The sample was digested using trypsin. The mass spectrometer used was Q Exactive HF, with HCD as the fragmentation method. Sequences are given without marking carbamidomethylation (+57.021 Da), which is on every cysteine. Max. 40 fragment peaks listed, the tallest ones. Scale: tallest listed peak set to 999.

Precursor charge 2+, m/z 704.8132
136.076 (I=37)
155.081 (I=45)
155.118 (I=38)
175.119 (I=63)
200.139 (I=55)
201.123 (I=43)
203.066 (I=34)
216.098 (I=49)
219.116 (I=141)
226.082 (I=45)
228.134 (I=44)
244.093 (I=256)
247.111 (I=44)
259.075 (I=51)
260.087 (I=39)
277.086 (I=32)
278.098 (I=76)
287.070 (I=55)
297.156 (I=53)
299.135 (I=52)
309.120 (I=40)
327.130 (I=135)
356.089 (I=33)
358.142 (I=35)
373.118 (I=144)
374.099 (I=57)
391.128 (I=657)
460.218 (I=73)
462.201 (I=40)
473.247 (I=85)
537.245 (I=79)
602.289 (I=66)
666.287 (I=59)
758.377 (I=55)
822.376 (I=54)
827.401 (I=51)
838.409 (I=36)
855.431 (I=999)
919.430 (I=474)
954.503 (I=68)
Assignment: NEM[+15.9949]VPGVEGGM[+15.9949]TR - near certain, 99%
Modified residues: oxidation on M3 and oxidation on M11
Chemical formula: C55H93N17O22S2
Theoretical neutral mass: 1407.6123 Da
Mass error: -0.3 ppm
Backbone bonds with an ion: 7 of 12
Observed mass: 1407.612 Da
Residues whose order the peaks leave open: N1-E2, G6-V7, G9-T12
Peak identities:
136.076 (I=37) ?
155.081 (I=45) int PG
155.118 (I=38) ?
175.119 (I=63) y1
200.139 (I=55) ?
201.123 (I=43) ?
203.066 (I=34) ?
216.098 (I=49) a2
219.116 (I=141) int M[+15.9949]V-CO
226.082 (I=45) b2-H2O
228.134 (I=44) ?
244.093 (I=256) b2
247.111 (I=44) int M[+15.9949]V
259.075 (I=51) int EM[+15.9949]-H2O
260.087 (I=39) ?
277.086 (I=32) int EM[+15.9949]
278.098 (I=76) ?
287.070 (I=55) ?
297.156 (I=53) ?
299.135 (I=52) ?
309.120 (I=40) ?
327.130 (I=135) b3-CH4SO
356.089 (I=33) ?
358.142 (I=35) ?
373.118 (I=144) b3-H2O
374.099 (I=57) b3-NH3
391.128 (I=657) b3
460.218 (I=73) y9++
462.201 (I=40) ?
473.247 (I=85) y5-CH4SO
537.245 (I=79) y5
602.289 (I=66) y6-CH4SO
666.287 (I=59) y6
758.377 (I=55) y8-CH4SO
822.376 (I=54) y8
827.401 (I=51) ?
838.409 (I=36) ?
855.431 (I=999) y9-CH4SO
919.430 (I=474) y9
954.503 (I=68) y10-CH4SO